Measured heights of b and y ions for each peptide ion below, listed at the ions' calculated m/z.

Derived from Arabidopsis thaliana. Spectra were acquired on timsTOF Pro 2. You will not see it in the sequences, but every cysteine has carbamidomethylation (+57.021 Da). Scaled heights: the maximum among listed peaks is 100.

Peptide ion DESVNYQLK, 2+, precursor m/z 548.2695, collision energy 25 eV
(551.319, 68) [y4]
(665.362, 59) [y5]
(764.430, 38) [y6]
(836.342, 100) [b7]
(851.462, 84) [y7]
(949.426, 55) [b8]

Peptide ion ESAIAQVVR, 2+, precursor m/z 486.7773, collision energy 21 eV
(373.256, 36) [y3]
(501.314, 34) [y4]
(572.352, 100) [y5]
(685.436, 34) [y6]
(756.473, 33) [y7]
(798.436, 32) [b8]
(843.505, 31) [y8]

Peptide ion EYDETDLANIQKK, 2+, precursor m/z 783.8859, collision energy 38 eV
(275.208, 77) [y2]
(403.266, 61) [y3]
(408.140, 100) [b3]
(537.183, 61) [b4]
(630.393, 49) [y5]
(701.430, 80) [y6]
(814.515, 65) [y7]
(929.541, 36) [y8]
(1030.589, 46) [y9]
(1164.505, 67) [b10]
(1274.659, 63) [y11]
(1292.564, 47) [b11]

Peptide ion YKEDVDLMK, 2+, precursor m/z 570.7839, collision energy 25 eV
(292.166, 64) [b2]
(391.237, 100) [y3]
(421.208, 62) [b3]
(506.264, 56) [y4]
(605.333, 53) [y5]
(720.360, 65) [y6]
(750.330, 54) [b6]
(849.402, 70) [y7]

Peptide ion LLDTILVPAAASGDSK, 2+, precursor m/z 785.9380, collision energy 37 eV
(342.202, 91) [b3]
(443.250, 74) [b4]
(493.225, 61) [y5]
(556.334, 79) [b5]
(669.418, 86) [b6]
(706.337, 100) [y8]
(768.487, 59) [b7]
(803.389, 96) [y9]
(902.458, 64) [y10]
(1015.542, 88) [y11]
(1128.626, 68) [y12]
(1344.701, 75) [y14]

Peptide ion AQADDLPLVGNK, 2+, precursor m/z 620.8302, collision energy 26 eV
(318.177, 100) [y3]
(417.246, 54) [y4]
(501.194, 57) [b5]
(614.278, 47) [b6]
(627.382, 73) [y6]
(711.331, 70) [b7]
(740.466, 81) [y7]
(855.493, 37) [y8]
(923.483, 65) [b9]
(970.520, 99) [y9]
(980.505, 46) [b10]
(1041.557, 26) [y10]